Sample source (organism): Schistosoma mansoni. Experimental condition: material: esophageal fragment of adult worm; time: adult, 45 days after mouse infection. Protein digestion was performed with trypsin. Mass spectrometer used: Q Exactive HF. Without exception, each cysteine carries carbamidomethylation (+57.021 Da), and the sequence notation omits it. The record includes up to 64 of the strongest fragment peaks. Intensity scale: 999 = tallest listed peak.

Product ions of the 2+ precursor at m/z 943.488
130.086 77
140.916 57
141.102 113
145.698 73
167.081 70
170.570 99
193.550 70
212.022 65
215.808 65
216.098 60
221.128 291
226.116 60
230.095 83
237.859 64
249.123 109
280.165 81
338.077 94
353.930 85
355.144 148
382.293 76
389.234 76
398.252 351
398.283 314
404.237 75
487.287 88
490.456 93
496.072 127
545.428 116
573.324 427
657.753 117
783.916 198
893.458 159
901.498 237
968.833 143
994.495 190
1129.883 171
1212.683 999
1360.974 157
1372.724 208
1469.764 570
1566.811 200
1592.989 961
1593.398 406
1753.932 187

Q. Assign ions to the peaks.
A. 389.234 = y3 | 573.324 = y5 | 901.498 = y8 | 1212.683 = y11 | 1372.724 = y12 | 1469.764 = y13 | 1566.811 = y14 | 783.916 = y14++ | 249.123 = b2 | 130.086 = y1-NH3 | 221.128 = a2 | 216.098 = internal NT | 355.144 = internal PPC

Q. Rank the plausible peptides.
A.
1) TFAPPCPTLINTPSIEK	99%